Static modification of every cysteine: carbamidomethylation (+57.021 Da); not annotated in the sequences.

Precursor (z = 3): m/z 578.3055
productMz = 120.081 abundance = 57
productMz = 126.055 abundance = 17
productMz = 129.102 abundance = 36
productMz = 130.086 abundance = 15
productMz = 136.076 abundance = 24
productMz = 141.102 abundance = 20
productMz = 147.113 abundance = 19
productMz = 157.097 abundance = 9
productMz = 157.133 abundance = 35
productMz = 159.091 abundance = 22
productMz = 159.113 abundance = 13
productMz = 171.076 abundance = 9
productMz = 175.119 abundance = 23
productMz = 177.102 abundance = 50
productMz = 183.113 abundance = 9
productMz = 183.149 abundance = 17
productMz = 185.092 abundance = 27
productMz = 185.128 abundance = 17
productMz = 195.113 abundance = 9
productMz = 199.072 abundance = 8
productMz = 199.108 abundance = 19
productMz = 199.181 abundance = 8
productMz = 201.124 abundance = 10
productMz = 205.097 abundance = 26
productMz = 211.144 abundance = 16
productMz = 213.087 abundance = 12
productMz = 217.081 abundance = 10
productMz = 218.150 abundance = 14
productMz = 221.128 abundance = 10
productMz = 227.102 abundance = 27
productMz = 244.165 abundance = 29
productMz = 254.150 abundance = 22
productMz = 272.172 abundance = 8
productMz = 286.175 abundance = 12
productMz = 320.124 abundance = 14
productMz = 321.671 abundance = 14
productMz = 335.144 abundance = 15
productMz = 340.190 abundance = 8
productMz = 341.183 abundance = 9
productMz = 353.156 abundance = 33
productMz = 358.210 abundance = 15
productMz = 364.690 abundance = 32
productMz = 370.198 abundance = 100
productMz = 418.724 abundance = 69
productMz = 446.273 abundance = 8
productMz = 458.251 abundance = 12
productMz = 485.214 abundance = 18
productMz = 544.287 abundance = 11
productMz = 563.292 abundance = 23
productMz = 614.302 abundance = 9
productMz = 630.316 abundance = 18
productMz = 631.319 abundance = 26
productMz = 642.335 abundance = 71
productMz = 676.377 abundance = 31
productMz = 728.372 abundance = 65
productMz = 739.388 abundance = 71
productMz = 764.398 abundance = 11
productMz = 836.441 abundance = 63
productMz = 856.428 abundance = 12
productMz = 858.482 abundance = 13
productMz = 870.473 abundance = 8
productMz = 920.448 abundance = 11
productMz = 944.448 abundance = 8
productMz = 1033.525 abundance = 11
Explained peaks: 147.113: y1, 244.165: y2, 358.210: y3, 544.287: y4, 631.319: y5, 728.372: y6, 364.690: y6 2+, 944.448: y8, 353.156: b3, 563.292: b5, 676.377: b6, 129.102: y1-H2O, 130.086: y1-NH3, 341.183: y3-NH3, 199.072: b2-NH3, 335.144: b3-H2O, 858.482: b8-H2O, 485.214: internal-PSWN, 159.091: immonium W
Rank 1: SQHPILLSEPSWNPK - very high, 99%
Mods: none | Explained intensity: 29% | Cleavages seen: 10 of 14 | Protein: Actin 6a (EmuJ_001191400, A0A068Y1J2) | Residues: 96-110 | Organism: Echinococcus multilocularis
Probably mixed in: GFDPPPSPWR, 2+, precursor 578.28. Ions: 175.119: y1, 205.097: b2, 320.124: b3, 458.251: y3, 642.335: y5, 739.388: y6, 836.441: y7

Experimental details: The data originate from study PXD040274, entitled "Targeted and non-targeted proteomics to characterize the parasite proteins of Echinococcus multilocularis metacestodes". The sample was obtained from Echinococcus multilocularis. Vesicle tissue lysed in 8 M urea, reduced, alkylated, short SDS-PAGE, lane cut into five slices, in-gel trypsin digestion; nanoLC C18 40-min gradient on Q Exactive, data-dependent top-10 label-free acquisition. The sample: material: metacestode vesicle tissue; method: nanoLC C18, Q Exactive, data-dependent label-free. Enzymatic digestion was performed using trypsin. Fragmentation: HCD.